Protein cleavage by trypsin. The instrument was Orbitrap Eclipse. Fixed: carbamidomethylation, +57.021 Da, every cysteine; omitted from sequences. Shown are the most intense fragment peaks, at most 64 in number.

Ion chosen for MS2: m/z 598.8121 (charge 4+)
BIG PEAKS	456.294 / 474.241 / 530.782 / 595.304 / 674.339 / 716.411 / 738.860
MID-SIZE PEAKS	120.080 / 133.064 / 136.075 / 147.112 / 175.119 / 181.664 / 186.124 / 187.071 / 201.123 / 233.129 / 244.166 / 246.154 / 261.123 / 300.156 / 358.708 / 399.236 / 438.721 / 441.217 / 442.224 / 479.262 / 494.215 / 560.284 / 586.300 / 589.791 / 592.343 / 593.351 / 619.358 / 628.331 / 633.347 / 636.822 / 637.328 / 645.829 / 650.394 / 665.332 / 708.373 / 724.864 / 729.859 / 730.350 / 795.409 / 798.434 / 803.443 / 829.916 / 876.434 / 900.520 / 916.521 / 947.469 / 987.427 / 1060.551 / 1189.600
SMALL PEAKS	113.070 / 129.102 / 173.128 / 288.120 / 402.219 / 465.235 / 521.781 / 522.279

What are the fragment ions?
175.119 is y1; 246.154 is y2; 456.294 is y4; 619.358 is y5; 716.411 is y6; 358.708 is y6^2; 803.443 is y7; 402.219 is y7^2; 916.521 is y8; 665.332 is y18^3; 399.236 is b3; 633.347 is b5; 876.434 is b7; 438.721 is b7^2; 947.469 is b8; 474.241 is b8^2; 1060.551 is b9; 530.782 is b9^2; 1189.600 is b10; 595.304 is b10^2; 645.829 is b11^2; 674.339 is b12^2; 738.860 is b13^2; 795.409 is b14^2; 479.262 is b4-NH3; 465.235 is b8-H2O^2; 521.781 is b9-H2O^2; 586.300 is b10-H2O^2; 636.822 is b11-H2O^2; 729.859 is b13-H2O^2; 730.350 is b13-NH3^2; 829.916 is b15-H2O^2; 173.128 is internal LS-CO; 187.071 is internal DA; 201.123 is internal LS; 233.129 is internal PY-CO; 261.123 is internal PY; 288.120 is internal ETG; 300.156 is internal DAL; 136.075 is imm(Y); 522.279 is b9-H2O^2 iso1

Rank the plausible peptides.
{"EIRPHQDALETGELSPYPIAR": 0.99}

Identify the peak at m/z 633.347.
m/z 633.347 is labelled b5, which refers to the first 5 residues (EIRPH), charge 1+.